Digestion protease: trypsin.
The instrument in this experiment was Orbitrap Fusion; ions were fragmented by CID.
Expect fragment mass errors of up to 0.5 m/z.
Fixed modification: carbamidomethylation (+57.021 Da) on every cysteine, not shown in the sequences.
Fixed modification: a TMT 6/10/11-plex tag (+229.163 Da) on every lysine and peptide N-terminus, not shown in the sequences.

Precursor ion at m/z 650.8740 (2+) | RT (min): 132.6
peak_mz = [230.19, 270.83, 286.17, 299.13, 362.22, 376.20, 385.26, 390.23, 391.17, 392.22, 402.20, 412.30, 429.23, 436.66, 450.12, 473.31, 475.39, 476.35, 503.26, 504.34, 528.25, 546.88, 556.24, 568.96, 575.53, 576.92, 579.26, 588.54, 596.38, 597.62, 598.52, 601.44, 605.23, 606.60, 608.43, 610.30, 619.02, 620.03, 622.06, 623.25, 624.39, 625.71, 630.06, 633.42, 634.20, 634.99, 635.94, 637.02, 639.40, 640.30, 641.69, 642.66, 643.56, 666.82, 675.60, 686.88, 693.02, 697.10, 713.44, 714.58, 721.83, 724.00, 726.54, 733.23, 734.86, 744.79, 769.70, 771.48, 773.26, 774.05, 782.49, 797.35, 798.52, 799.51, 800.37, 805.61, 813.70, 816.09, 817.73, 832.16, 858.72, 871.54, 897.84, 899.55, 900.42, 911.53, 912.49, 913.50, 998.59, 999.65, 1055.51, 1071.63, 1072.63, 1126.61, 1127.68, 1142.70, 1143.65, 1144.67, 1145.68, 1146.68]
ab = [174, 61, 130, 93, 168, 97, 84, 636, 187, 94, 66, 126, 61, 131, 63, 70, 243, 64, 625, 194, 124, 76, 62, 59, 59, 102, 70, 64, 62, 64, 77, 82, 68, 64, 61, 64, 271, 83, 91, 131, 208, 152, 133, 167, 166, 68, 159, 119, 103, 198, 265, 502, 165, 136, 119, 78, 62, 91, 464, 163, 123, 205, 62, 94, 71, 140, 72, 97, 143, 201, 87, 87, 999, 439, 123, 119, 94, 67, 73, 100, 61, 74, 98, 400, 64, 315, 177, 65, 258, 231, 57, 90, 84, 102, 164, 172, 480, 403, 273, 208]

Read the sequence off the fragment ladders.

The precursor sits at m/z 650.8740 with charge 2+, so the neutral mass is 1299.733 Da.

The y ions, taken from the C-terminus, build up from water plus a proton (19.018):
y(n) 402.20: +383.18 = a stretch that the mass alone does not identify
y(n) 798.52: +396.32 = a stretch that the mass alone does not identify
y(n) 911.53: +113.01 = L/I
Taking the last y ion from MH+ leaves 389.21 = C(+57.02) with the terminal +229.16

The b series goes from the N-terminus, and its starting value is a proton (1.007):
b1 390.23: +389.22 = C(+57.02) with the terminal +229.16
b2 503.26: +113.03 = L/I
b4 713.44: +210.18 = a gap, perhaps L/I + P
b5 899.55: +186.11 = W
b6 998.59: +99.04 = V
b7 1055.51: +56.92 = G
b8 1126.61: +71.10 = A
Remainder from the last b ion to MH+ minus water: 156.12 = R

So far the sequence reads CL[gap 210.18]WVGAR, with masses in place of the unread parts. I and L are not distinguished.

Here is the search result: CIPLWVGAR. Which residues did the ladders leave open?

210.18 = PL (calculated 210.137)
Its calculated mass is 1299.732 Da, and the precursor gives 1299.733.

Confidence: 99%
Peak annotations:
y3-NH3	286.17
a1	362.22
y4-NH3	385.26
b1	390.23
b1 13C	391.17
y4	402.20
a2	475.39
b2	503.26
b2 13C	504.34
b4	713.44
b4 13C	714.58
y7	798.52
y7 13C	799.51
a5	871.54
b5	899.55
b5 13C	900.42
y8	911.53
y8 13C	912.49
b6	998.59
b7	1055.51
b8	1126.61